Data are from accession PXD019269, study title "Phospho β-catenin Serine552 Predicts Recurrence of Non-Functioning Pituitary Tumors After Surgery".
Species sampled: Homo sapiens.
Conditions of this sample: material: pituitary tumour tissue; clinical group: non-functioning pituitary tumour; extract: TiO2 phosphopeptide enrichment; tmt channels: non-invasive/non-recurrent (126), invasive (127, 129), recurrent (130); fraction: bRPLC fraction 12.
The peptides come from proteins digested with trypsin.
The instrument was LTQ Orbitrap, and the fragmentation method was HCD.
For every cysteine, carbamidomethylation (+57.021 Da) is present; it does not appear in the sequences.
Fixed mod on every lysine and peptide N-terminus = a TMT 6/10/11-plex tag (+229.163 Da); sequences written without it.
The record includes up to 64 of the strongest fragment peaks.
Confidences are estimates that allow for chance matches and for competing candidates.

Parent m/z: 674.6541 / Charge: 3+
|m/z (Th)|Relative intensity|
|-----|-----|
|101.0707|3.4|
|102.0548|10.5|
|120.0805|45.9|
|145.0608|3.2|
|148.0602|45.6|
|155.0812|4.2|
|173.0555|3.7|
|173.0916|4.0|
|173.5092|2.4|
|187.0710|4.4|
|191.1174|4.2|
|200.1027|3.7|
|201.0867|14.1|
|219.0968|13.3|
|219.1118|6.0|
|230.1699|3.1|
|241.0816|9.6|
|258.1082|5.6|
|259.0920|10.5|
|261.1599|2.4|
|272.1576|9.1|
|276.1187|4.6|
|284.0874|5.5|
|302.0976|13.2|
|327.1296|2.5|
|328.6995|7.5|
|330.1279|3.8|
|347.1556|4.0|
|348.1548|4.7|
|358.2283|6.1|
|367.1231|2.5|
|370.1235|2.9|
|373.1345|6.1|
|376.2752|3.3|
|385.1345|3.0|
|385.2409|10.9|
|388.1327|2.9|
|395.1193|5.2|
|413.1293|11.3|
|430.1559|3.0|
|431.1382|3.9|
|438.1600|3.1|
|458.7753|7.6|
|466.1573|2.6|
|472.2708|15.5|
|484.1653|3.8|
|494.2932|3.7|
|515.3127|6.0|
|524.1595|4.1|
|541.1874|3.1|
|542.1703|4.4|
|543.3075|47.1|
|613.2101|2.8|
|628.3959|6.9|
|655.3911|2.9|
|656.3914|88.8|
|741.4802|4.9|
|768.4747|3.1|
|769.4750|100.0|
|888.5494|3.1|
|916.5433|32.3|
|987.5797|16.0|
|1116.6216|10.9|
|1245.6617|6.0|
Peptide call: QNALLFAEEEDGEAGAE
Probability: 99%
Other candidates: -
Chemical formula: C83[13C]4H133N20[15N]O34
Mass error: -1.2 ppm
Matched intensity: 84%
Cleavages seen: 13 of 16
Source protein: Neurosecretory protein VGF (VGF, O15240)
Residues: 400-416
Organism: Homo sapiens
Neutral mass: 2020.940 Da
Residues whose order the peaks leave open: E10-E13
Peak annotations: 148.0602 [y_1 +E], 219.0968 [y_2 +A], 276.1187 [y_3 +G], 347.1556 [y_4 +A], 358.2283 [b_1 +Q], 472.2708 [b_2 +N], 543.3075 [b_3 +A], 656.3914 [b_4 +L], 769.4750 [b_5 +L], 916.5433 [b_6 +F], 987.5797 [b_7 +A], 1116.6216 [b_8 +E], 1245.6617 [b_9 +E], 201.0867 [y_2-H2O], 258.1082 [y_3-H2O], 515.3127 [a_3], 628.3959 [a_4], 741.4802 [a_5], 888.5494 [a_6], 145.0608 [DG-CO internal], 173.0555 [DG internal], 187.0710 [GE internal], 191.1174 [FA-CO internal], 200.1027 [AGA internal], 219.1118 [FA internal], 241.0816 [EE-H2O internal], 259.0920 [EE internal], 261.1599 [LF internal], 284.0874 [EDG-H2O internal], 302.0976 [EDG internal], 330.1279 [AEE internal], 348.1548 [FAE internal], 370.1235 [EEE-H2O internal], 373.1345 [DGEA internal], 388.1327 [EEE internal], 431.1382 [EEDG internal], 101.0707 [Q immonium], 102.0548 [E immonium], 120.0805 [F immonium], 230.1699 [cleaved tag]